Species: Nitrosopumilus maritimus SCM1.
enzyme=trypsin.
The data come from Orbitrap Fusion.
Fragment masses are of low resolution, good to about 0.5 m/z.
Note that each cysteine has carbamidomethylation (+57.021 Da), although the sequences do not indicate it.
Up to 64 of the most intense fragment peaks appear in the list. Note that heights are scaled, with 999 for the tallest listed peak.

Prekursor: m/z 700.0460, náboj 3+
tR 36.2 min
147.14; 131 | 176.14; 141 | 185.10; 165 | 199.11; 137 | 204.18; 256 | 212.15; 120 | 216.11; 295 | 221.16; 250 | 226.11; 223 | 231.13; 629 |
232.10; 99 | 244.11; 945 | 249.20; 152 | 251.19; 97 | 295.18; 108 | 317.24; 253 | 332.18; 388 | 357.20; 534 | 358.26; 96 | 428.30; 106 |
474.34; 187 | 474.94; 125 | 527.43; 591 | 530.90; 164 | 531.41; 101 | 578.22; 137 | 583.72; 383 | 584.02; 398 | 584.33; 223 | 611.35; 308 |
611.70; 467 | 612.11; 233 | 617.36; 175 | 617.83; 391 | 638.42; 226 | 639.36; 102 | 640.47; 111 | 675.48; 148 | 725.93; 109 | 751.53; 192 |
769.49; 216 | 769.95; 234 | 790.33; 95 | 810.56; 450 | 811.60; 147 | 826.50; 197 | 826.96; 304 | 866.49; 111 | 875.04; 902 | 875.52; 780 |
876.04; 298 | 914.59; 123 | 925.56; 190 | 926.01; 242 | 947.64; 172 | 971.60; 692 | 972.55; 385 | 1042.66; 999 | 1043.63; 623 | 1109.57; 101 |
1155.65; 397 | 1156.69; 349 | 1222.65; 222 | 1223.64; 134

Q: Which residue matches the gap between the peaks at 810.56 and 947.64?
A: The match is histidine (H): gap 137.08, residue mass 137.06.

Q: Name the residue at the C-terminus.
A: The residue is lysine (K).

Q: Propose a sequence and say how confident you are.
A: FTTPNSTSSDIHGIIPILGK [0.99]

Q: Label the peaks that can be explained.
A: 147.14: y1 | 204.18: y2 | 317.24: y3 | 527.43: y5 | 640.47: y6 | 810.56: y8 | 947.64: y9 | 474.34: y9 2+ | 530.90: y10 2+ | 675.48: y13 2+ | 725.93: y14 2+ | 769.49: y15 2+ | 875.04: y17 2+ | 584.02: y17 3+ | 925.56: y18 2+ | 249.20: b2 | 231.13: b2-H2O | 332.18: b3-H2O | 221.16: a2 | 811.60: y8 isotope